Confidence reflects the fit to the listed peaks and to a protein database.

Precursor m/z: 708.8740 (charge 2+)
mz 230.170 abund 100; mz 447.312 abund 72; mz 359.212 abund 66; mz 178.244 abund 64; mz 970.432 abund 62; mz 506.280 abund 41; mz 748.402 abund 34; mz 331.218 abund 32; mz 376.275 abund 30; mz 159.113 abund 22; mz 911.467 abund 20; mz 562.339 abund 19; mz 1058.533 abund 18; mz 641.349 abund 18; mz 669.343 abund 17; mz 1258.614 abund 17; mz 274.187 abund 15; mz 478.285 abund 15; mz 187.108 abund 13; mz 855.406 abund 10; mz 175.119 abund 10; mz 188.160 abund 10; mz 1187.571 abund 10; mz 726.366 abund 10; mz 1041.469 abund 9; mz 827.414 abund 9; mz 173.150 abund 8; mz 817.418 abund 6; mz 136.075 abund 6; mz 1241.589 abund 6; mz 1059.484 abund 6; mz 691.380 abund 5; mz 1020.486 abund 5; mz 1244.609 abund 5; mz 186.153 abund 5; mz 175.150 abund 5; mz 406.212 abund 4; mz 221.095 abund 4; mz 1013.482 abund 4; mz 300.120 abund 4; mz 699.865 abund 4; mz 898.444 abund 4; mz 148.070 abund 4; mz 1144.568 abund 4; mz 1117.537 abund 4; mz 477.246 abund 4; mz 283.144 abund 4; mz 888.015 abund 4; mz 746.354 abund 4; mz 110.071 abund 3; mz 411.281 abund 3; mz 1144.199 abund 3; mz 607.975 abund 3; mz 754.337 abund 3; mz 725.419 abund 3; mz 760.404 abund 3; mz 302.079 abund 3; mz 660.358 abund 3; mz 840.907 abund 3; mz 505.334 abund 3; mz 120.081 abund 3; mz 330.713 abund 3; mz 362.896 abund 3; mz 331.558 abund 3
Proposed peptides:
* (+229.16)-EFYGEDAK(+229.16), probability 0.99
Modified residues: a TMT 6/10/11-plex tag on the N-terminus and a TMT 6/10/11-plex tag on K8 | Elemental formula: C59[13C]8H99N11[15N]2O20 | Monoisotopic mass: 1415.7338 Da | Precursor error: -0.3 ppm | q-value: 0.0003 | Taxon: Homo sapiens | Neutral mass: 1415.733 Da
Fragment assignments: 376.28 [y1], 447.31 [y2], 562.34 [y3], 691.38 [y4], 748.40 [y5], 911.47 [y6], 1058.53 [y7], 359.21 [b1], 506.28 [b2], 669.34 [b3], 726.37 [b4], 855.41 [b5], 970.43 [b6], 1041.47 [b7], 331.22 [a1], 478.29 [a2], 641.35 [a3], 827.41 [a5], 1013.48 [a7], 699.87 [prec-H2O^2], 120.08 [Imm-F], 136.08 [Imm-Y], 230.17 [cleaved tag]

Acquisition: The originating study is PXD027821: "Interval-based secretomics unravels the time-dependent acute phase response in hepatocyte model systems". Sample from Homo sapiens. Conditions of this sample: material: secretome (cell culture supernatant). Peptides were produced with trypsin as the protease. Data acquired on Q Exactive.